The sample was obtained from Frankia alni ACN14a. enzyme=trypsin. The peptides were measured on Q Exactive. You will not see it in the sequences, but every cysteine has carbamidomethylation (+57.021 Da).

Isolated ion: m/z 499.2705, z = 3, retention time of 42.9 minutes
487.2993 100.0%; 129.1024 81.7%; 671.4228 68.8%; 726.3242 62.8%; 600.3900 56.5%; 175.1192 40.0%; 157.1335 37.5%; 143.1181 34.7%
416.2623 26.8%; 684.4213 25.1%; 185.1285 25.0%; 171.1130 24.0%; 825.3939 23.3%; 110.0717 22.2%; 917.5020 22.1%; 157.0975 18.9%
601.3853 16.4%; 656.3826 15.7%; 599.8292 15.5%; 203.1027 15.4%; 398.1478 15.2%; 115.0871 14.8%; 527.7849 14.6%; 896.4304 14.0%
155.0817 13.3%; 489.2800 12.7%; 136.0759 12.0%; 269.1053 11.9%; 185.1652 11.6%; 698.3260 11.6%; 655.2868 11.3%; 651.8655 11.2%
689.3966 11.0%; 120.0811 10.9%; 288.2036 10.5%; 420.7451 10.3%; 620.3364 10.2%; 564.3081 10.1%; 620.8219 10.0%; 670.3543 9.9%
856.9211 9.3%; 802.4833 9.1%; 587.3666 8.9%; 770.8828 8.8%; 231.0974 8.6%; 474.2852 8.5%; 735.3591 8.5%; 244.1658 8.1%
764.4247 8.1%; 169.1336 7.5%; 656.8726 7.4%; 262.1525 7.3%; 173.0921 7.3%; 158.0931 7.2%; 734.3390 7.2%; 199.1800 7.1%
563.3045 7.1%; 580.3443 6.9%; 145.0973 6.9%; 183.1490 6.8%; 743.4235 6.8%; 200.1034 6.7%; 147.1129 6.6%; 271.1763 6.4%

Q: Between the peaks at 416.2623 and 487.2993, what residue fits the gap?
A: Difference 71.0370, in line with alanine (A) (residue mass 71.0371).

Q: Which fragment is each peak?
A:
m/z 175.1192: y1 +R
m/z 288.2036: y2 +L
m/z 416.2623: y3 +Q
m/z 487.2993: y4 +A
m/z 671.4228: y6 +AL
m/z 269.1053: b2 +MH
m/z 398.1478: b3 +E
m/z 655.2868: b6 +LSG
m/z 726.3242: b7 +A
m/z 825.3939: b8 +V
m/z 896.4304: b9 +A
m/z 158.0931: y1-NH3
m/z 271.1763: y2-NH3
m/z 698.3260: a7
m/z 143.1181: int(AV-CO)
m/z 157.1335: int(AL-CO)
m/z 171.1130: int(AV)
m/z 185.1285: int(AL)
m/z 200.1034: int(AQ)
m/z 110.0717: imm H

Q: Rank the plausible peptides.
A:
* MHELSGAVALAQLR (good, 90%)
Probably co-isolated: GVVDAHDLSLNISR/3 at m/z 499.27, with b2 157.0975, y2 262.1525, y4 489.2800, y6 689.3966, y7 802.4833, y8 917.5020